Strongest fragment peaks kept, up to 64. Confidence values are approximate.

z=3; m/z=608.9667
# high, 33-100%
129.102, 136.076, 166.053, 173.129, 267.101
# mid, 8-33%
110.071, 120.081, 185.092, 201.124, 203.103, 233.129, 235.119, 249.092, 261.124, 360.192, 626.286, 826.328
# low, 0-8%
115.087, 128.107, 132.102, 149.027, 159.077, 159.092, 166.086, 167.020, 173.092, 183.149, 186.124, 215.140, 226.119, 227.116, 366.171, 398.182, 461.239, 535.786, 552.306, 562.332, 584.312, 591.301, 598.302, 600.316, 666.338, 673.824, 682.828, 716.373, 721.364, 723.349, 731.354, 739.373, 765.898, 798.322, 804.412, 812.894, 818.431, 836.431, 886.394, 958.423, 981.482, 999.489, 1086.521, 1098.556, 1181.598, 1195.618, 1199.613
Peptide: SIYPHGSTDKLPYVTM(+15.99)
Match probability: 99%
Modified residues: oxidation on M16 | Formula: C82H125N19O26S | Monoisotopic mass: 1823.8764 Da | Mass error: +1.0 ppm | Source protein: Proteasome subunit beta type-7 (PSMB7, Q99436) | Protein's organism: Homo sapiens | Measured neutral mass: 1823.878 Da | Order not shown by the fragments: S1-I2, G6-D9, P12-Y13
Peak annotations:
imm. H	110.07
imm. Y	136.08
y1	166.05
a2	173.13
b2	201.12
y2-CH4SO	203.10
int YP-CO	233.13
int PH	235.12
y2-H2O	249.09
int YP	261.12
y2	267.10
int PYV	360.19
y3	366.17
int YPH	398.18
b4	461.24
b11-H2O^2	591.30
b5	598.30
b11^2	600.32
y5	626.29
y12-H2O^2	673.82
y12^2	682.83
y6-H2O	721.36
y13^2	731.35
y6	739.37
y14^2	812.89
b9	958.42
b10	1086.52
b11-H2O	1181.60
b11	1199.61

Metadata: The study covers Escherichia coli and Homo sapiens. Recorded for this sample: strain: A549; material: cells. These are peptides measured without any protease digest. Instrument = Orbitrap Exploris 480; fragmentation = HCD.